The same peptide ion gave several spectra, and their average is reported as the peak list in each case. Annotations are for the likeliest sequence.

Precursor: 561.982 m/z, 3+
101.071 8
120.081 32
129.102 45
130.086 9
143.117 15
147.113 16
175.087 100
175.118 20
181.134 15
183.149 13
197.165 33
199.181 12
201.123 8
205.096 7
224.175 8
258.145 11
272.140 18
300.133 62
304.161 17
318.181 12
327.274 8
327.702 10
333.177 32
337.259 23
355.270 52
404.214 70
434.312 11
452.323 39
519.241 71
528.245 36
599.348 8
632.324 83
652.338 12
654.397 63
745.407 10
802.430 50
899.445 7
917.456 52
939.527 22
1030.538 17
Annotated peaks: 129.102: y1-H2O, 130.086: y1-NH3, 147.113: y1, 224.175: b2-H2O, 258.145: y2-H2O, 272.140: int(PW(+15.99)-CO), 300.133: int(PW(+15.99)), 327.274: a3, 327.702: b5²⁺, 333.177: y3, 337.259: b3-H2O, 355.270: b3, 404.214: y4, 434.312: b4-H2O, 452.323: b4, 519.241: y5, 528.245: int(PW(+15.99)ID), 632.324: y6, 654.397: b5, 745.407: y7, 802.430: y8, 899.445: y9-H2O, 917.456: y9, 939.527: b8, 1030.538: y10
What it could be:
- KLLPW(+15.99)IDGLLDAGEK - 95%
PTMs: oxidation on W5 | Theoretical neutral mass: 1682.9243 Da | Intensity explained: 73% | Source protein: Fructose-bisphosphate aldolase class 2 (fbaA, P0AB71) | Species: Escherichia coli | Residues whose order the peaks leave open: K1-L3, G13-E14

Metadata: The biological material was derived from Escherichia coli. Dissociation method: HCD.